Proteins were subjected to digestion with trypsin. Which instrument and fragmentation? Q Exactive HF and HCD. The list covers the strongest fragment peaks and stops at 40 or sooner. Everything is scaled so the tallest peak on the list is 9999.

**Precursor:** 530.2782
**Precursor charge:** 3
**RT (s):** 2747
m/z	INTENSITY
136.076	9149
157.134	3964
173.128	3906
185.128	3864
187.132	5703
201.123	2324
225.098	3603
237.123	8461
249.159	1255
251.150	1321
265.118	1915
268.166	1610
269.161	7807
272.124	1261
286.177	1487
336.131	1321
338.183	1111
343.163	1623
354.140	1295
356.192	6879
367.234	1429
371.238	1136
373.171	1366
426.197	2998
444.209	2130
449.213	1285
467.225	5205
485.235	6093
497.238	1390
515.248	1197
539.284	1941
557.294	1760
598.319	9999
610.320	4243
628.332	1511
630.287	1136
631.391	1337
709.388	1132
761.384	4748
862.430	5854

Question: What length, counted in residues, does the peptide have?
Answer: A total of 15 residues.

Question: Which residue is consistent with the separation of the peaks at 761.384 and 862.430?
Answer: Subtraction gives 101.046, which matches the residue mass of threonine (T) (101.048).

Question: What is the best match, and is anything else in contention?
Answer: IATVGDAVTYIESHL
Assignment confidence: high, 99%

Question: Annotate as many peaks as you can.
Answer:
y5+: 598.319
Y immonium: 136.076
int(TY-CO): 237.123
y2+: 269.161
y3+: 356.192
y4+: 485.235
y7+: 862.430
y4-H2O+: 467.225
y6+: 761.384
b7-H2O+: 610.320
a2+: 157.134
int(TV-CO): 173.128
b2+: 185.128
int(SH): 225.098
int(TV): 201.123
b6-H2O+: 539.284
int(TY): 265.118
b6+: 557.294
int(VGDA): 343.163
b3-H2O+: 268.166
b7+: 628.332
b3+: 286.177
b4-H2O+: 367.234
int(TVGD): 373.171
y2-H2O+: 251.150
int(ESH-H2O): 336.131
int(ESH): 354.140
int(VGD): 272.124
b8-H2O+: 709.388
y3-H2O+: 338.183

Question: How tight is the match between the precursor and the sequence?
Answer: The expected m/z is 530.2788, making the error -1.0 ppm.

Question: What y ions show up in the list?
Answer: y2, y3, y4, y5, y6 and y7.

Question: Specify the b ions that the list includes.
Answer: b2, b3, b6 and b7.

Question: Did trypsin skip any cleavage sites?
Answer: There are none.